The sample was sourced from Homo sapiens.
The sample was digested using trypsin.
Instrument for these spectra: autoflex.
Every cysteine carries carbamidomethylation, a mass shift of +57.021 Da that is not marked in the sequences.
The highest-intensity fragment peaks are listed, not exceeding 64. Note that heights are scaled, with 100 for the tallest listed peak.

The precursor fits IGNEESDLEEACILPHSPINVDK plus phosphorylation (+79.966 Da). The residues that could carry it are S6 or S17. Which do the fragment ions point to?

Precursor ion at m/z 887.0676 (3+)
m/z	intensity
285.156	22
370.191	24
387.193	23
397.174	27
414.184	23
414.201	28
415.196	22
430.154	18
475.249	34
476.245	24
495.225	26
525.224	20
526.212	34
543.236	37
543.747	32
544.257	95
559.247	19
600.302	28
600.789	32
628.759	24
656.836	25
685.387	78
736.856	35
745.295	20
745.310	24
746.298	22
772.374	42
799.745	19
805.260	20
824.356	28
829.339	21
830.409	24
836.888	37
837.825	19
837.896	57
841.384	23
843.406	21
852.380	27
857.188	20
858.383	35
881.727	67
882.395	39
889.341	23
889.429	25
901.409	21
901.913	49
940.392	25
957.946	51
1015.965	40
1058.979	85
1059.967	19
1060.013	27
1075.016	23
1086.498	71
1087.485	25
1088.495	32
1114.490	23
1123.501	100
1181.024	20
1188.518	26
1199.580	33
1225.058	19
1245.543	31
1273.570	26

site: S17 | peptide: IGNEESDLEEACILPHS(ph)PINVDK. With the modification on S17 there is a fit to y13++ at 772.374, y16++ at 957.946 and y9+ at 1086.498; with it on S6 there is not.

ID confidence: very strong
Fragment ions: 285.156 b3+; 397.174 b4-NH3+; 414.201 b4+; 430.154 internal GNEE; 475.249 y4+; 495.225 y8++; 525.224 b5-H2O+; 526.212 b5-NH3+; 543.236 b5+; 543.747 y9++; 600.302 y10++; 656.836 y11++; 685.387 y6+; 736.856 y12++; 745.295 b7+; 772.374 y13++; 836.888 y14++; 852.380 y7+; 858.383 b8+; 901.409 y15++; 957.946 y16++; 1058.979 y18++; 1086.498 y9+; 1114.490 y19-H2O++; 1123.501 y19++; 1199.580 y10+; 1273.570 y22++